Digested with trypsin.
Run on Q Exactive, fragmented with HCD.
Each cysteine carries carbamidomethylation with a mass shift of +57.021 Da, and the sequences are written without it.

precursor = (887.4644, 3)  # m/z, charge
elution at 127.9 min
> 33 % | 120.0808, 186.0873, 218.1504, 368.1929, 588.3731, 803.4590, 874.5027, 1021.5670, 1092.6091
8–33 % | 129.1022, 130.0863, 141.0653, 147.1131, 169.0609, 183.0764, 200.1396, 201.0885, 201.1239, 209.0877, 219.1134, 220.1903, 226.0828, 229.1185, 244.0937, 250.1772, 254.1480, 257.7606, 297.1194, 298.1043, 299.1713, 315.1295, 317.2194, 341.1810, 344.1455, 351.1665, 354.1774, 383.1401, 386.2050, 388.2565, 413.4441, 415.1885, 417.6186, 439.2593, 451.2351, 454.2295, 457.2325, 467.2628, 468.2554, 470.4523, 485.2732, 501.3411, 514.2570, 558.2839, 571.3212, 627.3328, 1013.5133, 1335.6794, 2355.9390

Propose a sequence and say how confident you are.
1. ANLSVADLDLIEANEAFASQSLAVAK 0.99

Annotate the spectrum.
mz,ion
120.0808,imm. F
129.1022,y1-H2O
130.0863,y1-NH3
147.1131,y1
169.0609,b2-NH3
183.0764,internal EA-H2O
186.0873,b2
200.1396,y2-H2O
201.0885,internal EA
201.1239,y2-NH3
218.1504,y2
219.1134,internal AF
226.0828,internal NE-H2O
229.1185,internal DL
244.0937,internal NE
297.1194,internal EAN-H2O
299.1713,b3
315.1295,internal EAN
317.2194,y3
344.1455,internal DLD
368.1929,b4-H2O
386.2050,b4
388.2565,y4
457.2325,internal DLDL
467.2628,b5-H2O
485.2732,b5
501.3411,y5
588.3731,y6
803.4590,y8
874.5027,y9
1021.5670,y10
1092.6091,y11

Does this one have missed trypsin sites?
Zero missed sites.

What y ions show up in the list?
y1, y2, y3, y4, y5, y6, y8, y9, y10 and y11.